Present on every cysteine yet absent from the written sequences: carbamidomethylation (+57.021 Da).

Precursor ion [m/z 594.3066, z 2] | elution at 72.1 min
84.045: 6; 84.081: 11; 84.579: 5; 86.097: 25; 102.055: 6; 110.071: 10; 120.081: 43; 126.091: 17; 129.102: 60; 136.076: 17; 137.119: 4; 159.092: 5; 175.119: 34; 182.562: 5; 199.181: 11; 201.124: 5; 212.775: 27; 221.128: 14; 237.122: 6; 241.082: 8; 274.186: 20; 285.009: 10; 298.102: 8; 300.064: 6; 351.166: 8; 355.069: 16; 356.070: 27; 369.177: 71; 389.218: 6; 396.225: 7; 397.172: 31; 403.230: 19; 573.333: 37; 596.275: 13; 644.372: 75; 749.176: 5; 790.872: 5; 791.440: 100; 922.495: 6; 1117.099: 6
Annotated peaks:
- y1 +R, 175.12
- y2 +V, 274.19
- y3 +E, 403.23
- y4 +K[Acetyl], 573.33
- y5 +A, 644.37
- y6 +F, 791.44
- y6^2, 396.23
- b2 +[Gln->pyro-Glu]-QE, 241.08
- b3 +G, 298.10
- b4 +V, 397.17
- a1, 84.05
- a4, 369.18
- internal FAK[Acetyl], 389.22
- imm. E, 102.06
- imm. F, 120.08
- imm. K(ac)-NH3, 126.09
Candidate: [Gln->pyro-Glu]-QEGVFAK[Acetyl]EVR
Posterior probability: 99%
Next best: none close
Mods: cyclisation to pyroglutamate on the N-terminus and acetylation on K7
Chemical formula: C53H82N14O17
Intensity explained: 61%
Cleavages seen: 8 of 9
From protein: Fatty acid synthase (Fasn, P19096)
Position in protein: 667-676
Neutral mass: 1186.599 Da

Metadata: Derived from Mus musculus. Experimental condition: strain: 3T3-L1; material: differentiating adipocyte cells; extract: acetyl-lysine peptide immunoaffinity enrichment. For digestion, trypsin was used. Mass spectrometer used: Q Exactive HF.